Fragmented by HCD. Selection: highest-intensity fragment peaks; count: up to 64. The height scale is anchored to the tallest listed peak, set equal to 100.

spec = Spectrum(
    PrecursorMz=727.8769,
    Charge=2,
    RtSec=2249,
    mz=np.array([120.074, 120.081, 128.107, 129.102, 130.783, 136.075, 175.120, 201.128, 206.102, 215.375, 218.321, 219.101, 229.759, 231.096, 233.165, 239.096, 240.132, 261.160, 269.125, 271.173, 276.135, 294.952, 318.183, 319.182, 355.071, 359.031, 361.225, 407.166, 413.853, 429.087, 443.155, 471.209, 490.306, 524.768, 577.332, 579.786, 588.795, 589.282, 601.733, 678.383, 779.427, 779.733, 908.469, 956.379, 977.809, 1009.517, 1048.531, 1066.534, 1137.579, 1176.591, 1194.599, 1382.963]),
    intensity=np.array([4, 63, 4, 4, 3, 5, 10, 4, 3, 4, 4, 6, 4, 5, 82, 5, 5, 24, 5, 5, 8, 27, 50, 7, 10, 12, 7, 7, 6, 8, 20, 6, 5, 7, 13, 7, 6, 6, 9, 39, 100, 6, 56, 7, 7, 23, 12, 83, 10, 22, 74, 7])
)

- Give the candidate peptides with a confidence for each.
  * LFGAGTETTSTTLR (confidence 99%)

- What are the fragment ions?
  [(779.427, "y7"), (1066.534, "y10"), (233.165, "a2"), (1194.599, "y12"), (120.081, "immonium F"), (908.469, "y8"), (318.183, "b3"), (678.383, "y6"), (261.160, "b2"), (1009.517, "y9"), (1176.591, "y12-18"), (577.332, "y5"), (1048.531, "y10-18"), (1137.579, "y11"), (175.120, "y1"), (276.135, "FGA internal"), (524.768, "y10-18^2"), (588.795, "y12-18^2"), (589.282, "y12-17^2"), (490.306, "y4"), (231.096, "TE internal"), (271.173, "y2-17")]

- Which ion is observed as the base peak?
  That's y7 at m/z 779.427, in other words the last 7 residues (TTSTTLR), charge 1+.

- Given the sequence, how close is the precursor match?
  By calculation the m/z is 727.8779, which means an error of -1.4 ppm.